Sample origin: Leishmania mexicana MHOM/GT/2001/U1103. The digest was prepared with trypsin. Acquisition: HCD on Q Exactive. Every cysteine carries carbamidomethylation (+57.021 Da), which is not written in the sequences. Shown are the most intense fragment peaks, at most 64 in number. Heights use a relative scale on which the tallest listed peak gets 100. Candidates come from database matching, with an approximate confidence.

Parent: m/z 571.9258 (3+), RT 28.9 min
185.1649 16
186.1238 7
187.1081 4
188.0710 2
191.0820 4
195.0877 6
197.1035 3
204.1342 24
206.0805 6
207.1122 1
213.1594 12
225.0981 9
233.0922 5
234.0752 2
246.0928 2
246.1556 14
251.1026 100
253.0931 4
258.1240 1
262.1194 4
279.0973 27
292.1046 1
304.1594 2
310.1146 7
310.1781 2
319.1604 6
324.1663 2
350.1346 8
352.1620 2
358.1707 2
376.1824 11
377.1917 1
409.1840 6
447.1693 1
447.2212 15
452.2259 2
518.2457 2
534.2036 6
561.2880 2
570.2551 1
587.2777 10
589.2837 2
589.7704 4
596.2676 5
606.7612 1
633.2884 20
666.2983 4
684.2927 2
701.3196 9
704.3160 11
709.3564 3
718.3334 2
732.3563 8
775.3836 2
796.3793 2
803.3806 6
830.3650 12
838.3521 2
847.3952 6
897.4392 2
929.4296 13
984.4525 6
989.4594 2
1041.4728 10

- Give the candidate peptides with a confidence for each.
  1. DYAVSHGHDVWAGDGK [0.99]

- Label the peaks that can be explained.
  251.1026,a2
279.0973,b2
204.1342,y2
447.2212,y5
830.3650,y8-NH3
376.1824,y4
1041.4728,y10
225.0981,int SH
350.1346,b3
310.1146,int GHD
186.1238,y2-H2O
847.3952,y8
319.1604,y3
409.1840,int GHDV
984.4525,y9
195.0877,int HG
253.0931,int HD
187.1081,y2-NH3
589.7704,y11^2
197.1035,int SH-CO
718.3334,y14^2
324.1663,int VSH
358.1707,y4-H2O
352.1620,int HDV
258.1240,int WA

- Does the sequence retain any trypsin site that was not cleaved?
  No missed sites.

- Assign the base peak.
  The signal at m/z 251.1026 corresponds to a2, namely the first 2 residues (DY), charge 1+, minus CO.

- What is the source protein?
  Cytochrome c oxidase VIII (COX VIII) (LMXM_30_1570, E9B1V7), residues 122 to 137.

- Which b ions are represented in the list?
  b2 and b3.